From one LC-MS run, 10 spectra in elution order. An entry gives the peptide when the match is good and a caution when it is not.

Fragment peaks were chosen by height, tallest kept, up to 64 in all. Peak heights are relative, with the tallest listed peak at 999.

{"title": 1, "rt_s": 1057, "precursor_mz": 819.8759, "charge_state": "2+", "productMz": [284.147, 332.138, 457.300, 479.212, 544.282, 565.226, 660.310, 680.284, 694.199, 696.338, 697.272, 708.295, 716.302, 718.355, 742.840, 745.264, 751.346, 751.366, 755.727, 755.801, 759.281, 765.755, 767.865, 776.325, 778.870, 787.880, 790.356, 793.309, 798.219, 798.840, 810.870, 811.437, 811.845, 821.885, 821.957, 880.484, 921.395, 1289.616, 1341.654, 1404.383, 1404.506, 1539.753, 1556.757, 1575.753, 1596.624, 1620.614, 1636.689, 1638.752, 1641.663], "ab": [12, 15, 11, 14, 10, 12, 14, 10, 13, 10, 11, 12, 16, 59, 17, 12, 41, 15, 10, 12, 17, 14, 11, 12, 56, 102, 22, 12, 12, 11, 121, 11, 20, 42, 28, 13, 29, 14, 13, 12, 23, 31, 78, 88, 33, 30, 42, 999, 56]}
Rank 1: HPDQSEQVPGM(ox)IER, 40%
Neutral mass: 1637.737 Da
Peak assignments:
- 718.36: y6
- 1289.62: y11
- 751.35: y13(2+)
- 565.23: b5
- 921.40: b8
- 742.84: y13-NH3(2+)
- 332.14: b3-H2O
- 787.88: p-CH4SO(2+)
- 810.87: p-H2O(2+)
- 1638.75: p

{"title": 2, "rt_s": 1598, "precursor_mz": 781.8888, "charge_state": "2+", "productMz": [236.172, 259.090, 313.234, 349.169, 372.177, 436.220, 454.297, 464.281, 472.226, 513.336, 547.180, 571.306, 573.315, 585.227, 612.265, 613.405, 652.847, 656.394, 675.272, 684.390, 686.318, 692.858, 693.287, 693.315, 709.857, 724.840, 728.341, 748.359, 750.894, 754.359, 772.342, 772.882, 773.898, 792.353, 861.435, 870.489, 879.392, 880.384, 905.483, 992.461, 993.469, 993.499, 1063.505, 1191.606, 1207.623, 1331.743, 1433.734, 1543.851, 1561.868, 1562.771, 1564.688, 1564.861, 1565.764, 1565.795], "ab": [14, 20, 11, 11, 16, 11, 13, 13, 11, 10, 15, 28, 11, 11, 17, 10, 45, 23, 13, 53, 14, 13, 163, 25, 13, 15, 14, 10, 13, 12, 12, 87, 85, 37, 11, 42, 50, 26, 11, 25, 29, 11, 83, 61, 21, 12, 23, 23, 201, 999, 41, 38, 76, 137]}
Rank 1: EELKALSVPC(cam)SDSK, 99%
Mass error: -1.7 ppm; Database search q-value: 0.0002; Neutral mass: 1561.763 Da; Specificity: one end was not made by the enzyme; Order not fixed by the main ion series: P9-S11, D12-K14
Peak assignments:
- 349.17: y3
- 693.29: y6
- 792.35: y7
- 879.39: y8
- 992.46: y9
- 1063.51: y10
- 1191.61: y11
- 652.85: y12(2+)
- 1433.73: y13
- 259.09: b2
- 372.18: b3
- 571.31: b5
- 684.39: b6
- 870.49: b8
- 675.27: y6-H2O
- 656.39: a6
- 772.88: p-H2O(2+)
- 1562.77: p
- 547.18: PC(cam)SDS internal
- 993.47: y9 isotope

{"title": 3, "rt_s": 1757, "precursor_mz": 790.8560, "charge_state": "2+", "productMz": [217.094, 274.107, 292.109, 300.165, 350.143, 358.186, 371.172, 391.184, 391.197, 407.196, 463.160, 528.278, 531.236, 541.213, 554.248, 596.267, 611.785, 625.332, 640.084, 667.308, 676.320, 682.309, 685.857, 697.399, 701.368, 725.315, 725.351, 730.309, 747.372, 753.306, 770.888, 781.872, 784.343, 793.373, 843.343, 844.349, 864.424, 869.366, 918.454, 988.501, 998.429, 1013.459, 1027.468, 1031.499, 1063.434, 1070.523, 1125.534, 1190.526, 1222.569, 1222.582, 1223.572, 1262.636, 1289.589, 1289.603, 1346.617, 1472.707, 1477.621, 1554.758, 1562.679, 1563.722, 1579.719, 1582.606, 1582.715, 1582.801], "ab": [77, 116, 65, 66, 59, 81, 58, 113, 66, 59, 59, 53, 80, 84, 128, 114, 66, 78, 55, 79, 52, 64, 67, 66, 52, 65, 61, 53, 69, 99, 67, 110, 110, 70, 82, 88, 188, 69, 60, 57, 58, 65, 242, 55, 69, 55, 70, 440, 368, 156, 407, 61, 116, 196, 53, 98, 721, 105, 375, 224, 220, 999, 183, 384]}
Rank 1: ALDSYDKAYYVGTD, 85%
Mass error: -4.3 ppm; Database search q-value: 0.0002; Neutral mass: 1579.697 Da; Specificity: one end was not made by the enzyme; Order not fixed by the main ion series: A1-K7, T13-D14
Peak assignments:
- 292.11: y3
- 391.18: y4
- 554.25: y5
- 793.37: b7
- 864.42: b8
- 1027.47: b9
- 1190.53: b10
- 1289.60: b11
- 1346.62: b12
- 274.11: y3-H2O
- 1013.46: y9-H2O

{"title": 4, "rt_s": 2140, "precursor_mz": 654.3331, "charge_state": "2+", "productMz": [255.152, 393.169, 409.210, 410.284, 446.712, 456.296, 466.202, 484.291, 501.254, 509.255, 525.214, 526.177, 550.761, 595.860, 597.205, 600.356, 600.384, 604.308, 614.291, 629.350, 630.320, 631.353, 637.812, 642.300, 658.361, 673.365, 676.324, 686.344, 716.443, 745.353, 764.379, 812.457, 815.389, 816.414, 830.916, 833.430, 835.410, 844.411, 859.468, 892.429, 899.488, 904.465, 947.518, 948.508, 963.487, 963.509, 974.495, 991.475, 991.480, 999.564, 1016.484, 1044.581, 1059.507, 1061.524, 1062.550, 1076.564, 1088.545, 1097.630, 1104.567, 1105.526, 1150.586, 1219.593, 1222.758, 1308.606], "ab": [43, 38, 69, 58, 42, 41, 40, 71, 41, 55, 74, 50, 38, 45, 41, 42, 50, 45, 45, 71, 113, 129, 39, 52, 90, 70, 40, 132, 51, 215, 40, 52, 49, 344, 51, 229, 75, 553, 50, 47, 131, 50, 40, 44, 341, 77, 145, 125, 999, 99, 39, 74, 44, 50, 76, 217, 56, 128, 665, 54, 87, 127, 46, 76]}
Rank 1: SASDIRDVFINA, 99%
Mass error: -0.1 ppm; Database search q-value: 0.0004; Neutral mass: 1306.652 Da; Specificity: one end was not made by the enzyme; Order not fixed by the main ion series: S1-S3, I5-R6, N11-A12
Peak assignments:
- 947.52: y8
- 1062.55: y9
- 630.32: b6
- 745.35: b7
- 844.41: b8
- 991.48: b9
- 1104.57: b10
- 409.21: y7-NH3(2+)
- 816.41: a8
- 963.49: a9
- 1076.56: a10

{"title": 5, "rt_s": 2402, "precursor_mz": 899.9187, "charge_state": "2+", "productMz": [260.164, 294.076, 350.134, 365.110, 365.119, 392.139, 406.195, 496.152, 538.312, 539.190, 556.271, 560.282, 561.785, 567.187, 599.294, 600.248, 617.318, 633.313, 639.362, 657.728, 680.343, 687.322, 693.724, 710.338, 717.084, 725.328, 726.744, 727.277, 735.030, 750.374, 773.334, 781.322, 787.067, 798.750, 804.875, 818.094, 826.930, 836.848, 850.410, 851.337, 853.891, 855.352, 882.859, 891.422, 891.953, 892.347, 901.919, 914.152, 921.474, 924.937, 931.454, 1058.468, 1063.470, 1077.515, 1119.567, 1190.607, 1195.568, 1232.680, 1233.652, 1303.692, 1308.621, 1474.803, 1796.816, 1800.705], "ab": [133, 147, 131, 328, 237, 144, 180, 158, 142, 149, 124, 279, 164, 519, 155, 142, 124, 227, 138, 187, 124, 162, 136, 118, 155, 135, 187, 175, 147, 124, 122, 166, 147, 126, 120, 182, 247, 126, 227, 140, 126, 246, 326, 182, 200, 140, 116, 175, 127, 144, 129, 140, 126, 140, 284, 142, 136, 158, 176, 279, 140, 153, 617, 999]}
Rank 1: AAGYELGKDITLAMDC(cam)A, 50%
Neutral mass: 1797.823 Da
Peak assignments:
- 365.11: y3
- 496.15: y4
- 567.19: y5
- 781.32: y7
- 1119.57: b11
- 560.28: b11(2+)
- 1303.69: b13
- 710.34: y13-NH3(2+)
- 891.42: p-NH3(2+)

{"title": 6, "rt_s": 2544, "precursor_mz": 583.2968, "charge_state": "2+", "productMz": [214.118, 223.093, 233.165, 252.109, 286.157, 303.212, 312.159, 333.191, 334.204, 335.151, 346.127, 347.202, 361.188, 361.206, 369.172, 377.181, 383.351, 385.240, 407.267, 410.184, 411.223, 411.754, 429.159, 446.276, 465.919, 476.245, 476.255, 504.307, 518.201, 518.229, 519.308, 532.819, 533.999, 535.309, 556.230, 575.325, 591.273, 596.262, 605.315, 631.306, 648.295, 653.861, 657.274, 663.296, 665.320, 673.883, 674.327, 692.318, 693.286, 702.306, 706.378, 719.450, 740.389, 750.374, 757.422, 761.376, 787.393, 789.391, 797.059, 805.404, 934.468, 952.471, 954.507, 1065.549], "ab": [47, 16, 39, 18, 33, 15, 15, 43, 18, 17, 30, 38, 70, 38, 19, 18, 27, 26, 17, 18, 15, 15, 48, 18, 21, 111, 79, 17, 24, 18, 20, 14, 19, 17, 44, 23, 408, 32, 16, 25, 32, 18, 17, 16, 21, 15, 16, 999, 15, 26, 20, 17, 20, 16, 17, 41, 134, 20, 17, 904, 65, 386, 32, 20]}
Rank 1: no reliable match
Neutral mass: 1164.579 Da

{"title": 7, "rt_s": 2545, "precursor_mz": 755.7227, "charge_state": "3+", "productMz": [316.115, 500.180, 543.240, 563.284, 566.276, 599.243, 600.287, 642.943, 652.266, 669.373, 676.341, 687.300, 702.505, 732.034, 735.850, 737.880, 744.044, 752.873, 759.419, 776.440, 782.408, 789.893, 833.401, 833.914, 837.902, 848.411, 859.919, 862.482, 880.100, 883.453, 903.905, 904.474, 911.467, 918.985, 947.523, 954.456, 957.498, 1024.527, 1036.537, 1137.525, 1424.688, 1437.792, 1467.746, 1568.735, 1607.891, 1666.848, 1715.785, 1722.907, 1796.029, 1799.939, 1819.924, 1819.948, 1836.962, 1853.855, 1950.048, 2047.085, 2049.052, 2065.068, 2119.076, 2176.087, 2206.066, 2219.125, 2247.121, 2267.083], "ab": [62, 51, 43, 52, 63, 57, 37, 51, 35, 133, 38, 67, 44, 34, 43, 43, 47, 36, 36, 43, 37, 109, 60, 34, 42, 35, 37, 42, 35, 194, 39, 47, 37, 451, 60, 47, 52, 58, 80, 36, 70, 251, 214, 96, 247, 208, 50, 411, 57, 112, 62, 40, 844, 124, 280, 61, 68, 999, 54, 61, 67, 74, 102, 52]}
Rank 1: AEDLNDGLTGGFKGDNFLLIR, 65%
Neutral mass: 2264.146 Da
Peak assignments:
- 947.52: y8
- 1437.79: y13
- 1607.89: y15
- 1722.91: y16
- 1836.96: y17
- 918.99: y17(2+)
- 1950.05: y18
- 2065.07: y19
- 316.12: b3
- 543.24: b5
- 1819.92: y17-NH3
- 2047.09: y19-H2O
- 1024.53: y19-NH3(2+)
- 2176.09: y20-H2O

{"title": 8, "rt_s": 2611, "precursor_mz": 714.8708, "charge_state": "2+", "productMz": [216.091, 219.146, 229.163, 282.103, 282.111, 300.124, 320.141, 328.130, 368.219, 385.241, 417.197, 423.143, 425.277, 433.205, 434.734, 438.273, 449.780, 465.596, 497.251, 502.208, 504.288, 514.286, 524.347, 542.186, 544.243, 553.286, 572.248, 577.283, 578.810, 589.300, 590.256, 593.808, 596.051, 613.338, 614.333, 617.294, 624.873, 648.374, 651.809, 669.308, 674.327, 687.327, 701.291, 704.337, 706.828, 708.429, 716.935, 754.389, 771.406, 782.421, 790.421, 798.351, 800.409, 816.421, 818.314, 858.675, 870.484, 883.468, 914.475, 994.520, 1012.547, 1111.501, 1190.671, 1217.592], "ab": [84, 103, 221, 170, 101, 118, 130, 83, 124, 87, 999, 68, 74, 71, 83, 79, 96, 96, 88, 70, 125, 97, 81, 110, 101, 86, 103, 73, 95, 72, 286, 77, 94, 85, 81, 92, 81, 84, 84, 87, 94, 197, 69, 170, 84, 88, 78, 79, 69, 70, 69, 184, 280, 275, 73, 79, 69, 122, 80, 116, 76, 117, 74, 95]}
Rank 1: LLTTC(cam)NIPVPSDV, 70%
Neutral mass: 1427.727 Da
Peak assignments:
- 320.14: y3
- 417.20: y4
- 589.30: b5
- 816.42: b7
- 1012.55: b9

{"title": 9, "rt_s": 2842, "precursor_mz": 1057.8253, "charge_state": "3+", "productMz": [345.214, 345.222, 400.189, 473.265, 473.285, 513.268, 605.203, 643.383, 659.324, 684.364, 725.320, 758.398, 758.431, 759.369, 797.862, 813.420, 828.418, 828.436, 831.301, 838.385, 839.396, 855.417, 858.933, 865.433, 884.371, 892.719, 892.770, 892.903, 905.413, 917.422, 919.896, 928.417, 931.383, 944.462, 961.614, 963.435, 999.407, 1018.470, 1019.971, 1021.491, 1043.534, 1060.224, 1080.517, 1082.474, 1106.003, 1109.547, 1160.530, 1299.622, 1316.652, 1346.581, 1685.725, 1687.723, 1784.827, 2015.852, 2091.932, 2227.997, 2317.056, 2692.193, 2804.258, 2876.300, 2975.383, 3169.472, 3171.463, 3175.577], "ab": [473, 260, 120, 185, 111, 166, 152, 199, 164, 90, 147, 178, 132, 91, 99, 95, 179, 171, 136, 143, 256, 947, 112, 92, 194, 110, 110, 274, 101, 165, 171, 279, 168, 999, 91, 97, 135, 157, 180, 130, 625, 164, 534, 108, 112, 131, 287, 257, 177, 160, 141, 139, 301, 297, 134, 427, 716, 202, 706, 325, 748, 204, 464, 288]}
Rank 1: NDGLIDNLPQGC(cam)C(cam)VEVAC(cam)LVDAN(deam)GIQPTK, 98%
Mass error: -4.5 ppm; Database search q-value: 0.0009; Neutral mass: 3170.454 Da; Order not fixed by the main ion series: N1-L4, D6-L8, P9-Q10, G11-E15, D21-A22, G24-I25, P27-K29
Peak assignments:
- 345.21: y3
- 473.27: y4
- 643.38: y6
- 758.40: y7
- 944.46: y9
- 1043.53: y10
- 1316.65: y12
- 2091.93: y19
- 2317.06: y21
- 400.19: b4
- 513.27: b5
- 855.42: b8
- 1080.52: b10
- 1685.73: b15
- 1784.83: b16
- 2015.85: b18
- 2228.00: b20
- 1299.62: y12-NH3
- 725.32: b7-NH3
- 838.39: b8-NH3
- 3171.46: p

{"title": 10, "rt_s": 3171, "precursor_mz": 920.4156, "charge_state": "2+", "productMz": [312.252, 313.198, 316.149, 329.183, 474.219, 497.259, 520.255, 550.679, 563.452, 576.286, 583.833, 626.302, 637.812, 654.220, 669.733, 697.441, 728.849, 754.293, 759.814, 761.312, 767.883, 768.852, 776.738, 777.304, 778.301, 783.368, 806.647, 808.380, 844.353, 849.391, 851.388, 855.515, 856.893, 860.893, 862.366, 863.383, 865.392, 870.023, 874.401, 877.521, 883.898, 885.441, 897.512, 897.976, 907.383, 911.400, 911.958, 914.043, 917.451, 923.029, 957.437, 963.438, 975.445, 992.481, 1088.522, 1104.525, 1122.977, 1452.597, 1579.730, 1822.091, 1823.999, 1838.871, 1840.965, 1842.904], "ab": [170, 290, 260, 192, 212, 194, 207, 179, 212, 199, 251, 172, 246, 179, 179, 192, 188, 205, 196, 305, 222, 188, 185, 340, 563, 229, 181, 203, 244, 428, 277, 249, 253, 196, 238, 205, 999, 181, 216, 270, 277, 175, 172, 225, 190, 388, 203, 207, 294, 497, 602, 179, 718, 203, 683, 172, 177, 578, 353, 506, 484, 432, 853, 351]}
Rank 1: SDLMGEQTILC(cam)GM(ox)LQAG, 90%
Mass error: -2.5 ppm; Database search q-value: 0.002; Neutral mass: 1838.817 Da; Specificity: one end was not made by the enzyme; Order not fixed by the main ion series: S1-L3, M4-Q7, C11-M13, L14-G17
Peak assignments:
- 865.39: y8
- 316.15: b3
- 761.31: b7
- 862.37: b8
- 975.45: b9
- 1088.52: b10
- 1452.60: b13
- 844.35: b8-H2O
- 957.44: b9-H2O
- 911.40: p-H2O(2+)

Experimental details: Species in the dataset: Saccharomyces cerevisiae and Escherichia coli str. K-12 substr. W3110. The study develops a workflow to enrich newly synthesised proteins labelled by BONCAT (azidohomoalanine) using click chemistry and streptavidin affinity capture for metaproteomics. It was tested on a mixture of AHA-labelled E. coli shifted from glucose to lactose and unlabelled yeast. It was then applied to a laboratory biogas reactor community shifted from glucose to ethanol. The sample: extract: newly synthesised protein eluate (amino acid-blocked streptavidin beads). Peptides were produced with trypsin as the protease. Run on Bruker Daltonics timsTOF series.